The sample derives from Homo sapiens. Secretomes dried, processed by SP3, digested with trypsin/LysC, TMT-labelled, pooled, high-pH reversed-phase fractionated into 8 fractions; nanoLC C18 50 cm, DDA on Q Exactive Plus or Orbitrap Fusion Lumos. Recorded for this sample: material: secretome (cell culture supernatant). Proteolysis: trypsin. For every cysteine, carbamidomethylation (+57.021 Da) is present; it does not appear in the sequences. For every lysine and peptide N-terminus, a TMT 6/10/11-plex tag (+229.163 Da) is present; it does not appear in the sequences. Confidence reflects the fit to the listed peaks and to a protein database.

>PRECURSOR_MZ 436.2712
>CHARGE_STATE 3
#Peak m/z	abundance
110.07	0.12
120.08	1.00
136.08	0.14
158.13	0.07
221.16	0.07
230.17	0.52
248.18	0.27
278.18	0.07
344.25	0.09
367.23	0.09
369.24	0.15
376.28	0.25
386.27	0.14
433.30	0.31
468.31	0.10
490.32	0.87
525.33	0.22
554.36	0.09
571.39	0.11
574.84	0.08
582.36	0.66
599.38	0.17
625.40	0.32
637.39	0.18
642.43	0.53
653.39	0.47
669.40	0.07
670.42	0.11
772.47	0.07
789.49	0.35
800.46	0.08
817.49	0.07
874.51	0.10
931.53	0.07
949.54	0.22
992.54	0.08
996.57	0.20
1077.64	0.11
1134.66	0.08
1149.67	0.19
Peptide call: RVGGAFGGK (confidence 99%)
Modifications: only the fixed ones; Matched intensity: 71%; Protein's organism: Homo sapiens; Precursor neutral mass: 1305.792 Da
Marked peaks: 120.08 -> imm F, 230.17 -> tag ion, 376.28 -> y1, 386.27 -> b1, 433.30 -> y2, 468.31 -> b2-NH3, 490.32 -> y3, 525.33 -> b3-NH3, 571.39 -> a4, 582.36 -> b4-NH3, 599.38 -> b4, 637.39 -> y4, 642.43 -> a5, 653.39 -> b5-NH3, 670.42 -> b5, 789.49 -> a6, 800.46 -> b6-NH3, 817.49 -> b6, 874.51 -> b7, 931.53 -> b8